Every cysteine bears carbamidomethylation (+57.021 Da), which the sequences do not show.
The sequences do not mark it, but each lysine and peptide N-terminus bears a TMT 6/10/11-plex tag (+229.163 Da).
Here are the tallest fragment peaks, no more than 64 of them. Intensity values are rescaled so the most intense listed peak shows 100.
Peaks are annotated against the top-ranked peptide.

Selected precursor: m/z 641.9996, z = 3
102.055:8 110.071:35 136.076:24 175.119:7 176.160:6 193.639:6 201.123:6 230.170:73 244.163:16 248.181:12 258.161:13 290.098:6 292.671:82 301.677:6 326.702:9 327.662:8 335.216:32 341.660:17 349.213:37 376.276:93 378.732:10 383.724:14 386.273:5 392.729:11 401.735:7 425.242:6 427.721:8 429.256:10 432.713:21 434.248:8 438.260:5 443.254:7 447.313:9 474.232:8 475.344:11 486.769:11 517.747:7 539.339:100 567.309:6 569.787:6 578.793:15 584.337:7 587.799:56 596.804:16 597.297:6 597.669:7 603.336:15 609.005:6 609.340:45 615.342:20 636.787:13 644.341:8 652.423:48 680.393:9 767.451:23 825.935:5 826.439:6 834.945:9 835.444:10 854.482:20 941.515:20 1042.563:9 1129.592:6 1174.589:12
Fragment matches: 376.276 y1; 539.339 y2; 652.423 y3; 767.451 y4; 854.482 y5; 941.515 y6; 1042.563 y7; 1129.592 y8; 386.273 b1; 193.639 b1^2+; 258.161 b2^2+; 341.660 b3^2+; 636.787 b9^2+; 584.337 b3-H3PO4; 292.671 b3-H3PO4^2+; 349.213 b4-H3PO4^2+; 392.729 b5-H3PO4^2+; 432.713 b5-H2O^2+; 443.254 b6-H3PO4^2+; 486.769 b7-H3PO4^2+; 1174.589 b9-H3PO4; 587.799 b9-H3PO4^2+; 644.341 b10-H3PO4^2+; 609.340 prec-H3PO4^3+; 201.123 internal-LS; 290.098 internal-SSD; 102.055 imm E; 136.076 imm Y; 230.170 whole tag
Call: RES[Phospho]LSTSSDLYK
Estimated probability: 99%
PTMs: phosphorylation on S3
Elemental formula: C74[13C]8H137N18[15N]2O30P
Theoretical neutral mass: 1922.9756 Da
Matched intensity: 68%
Cleavages seen: 11 of 11
Source protein: Pumilio RNA-binding family member 2 (Pum2, A0A0G2K8F9)
Organism: Rattus norvegicus
Precursor neutral mass: 1922.977 Da
Order taken from the database: none

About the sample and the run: The specimen is from Rattus norvegicus. Sample conditions: strain: INS-1E; material: cell lysate; medium: Krebs-Ringer bicarbonate HEPES buffer; extract: TiO2 phosphopeptide-enriched; multiplexed conditions: high glucose 16.7 mM and low glucose 2.5 mM at 5, 30 and 60 min. The peptides result from digestion with trypsin. The measurements were made on LTQ Orbitrap Elite.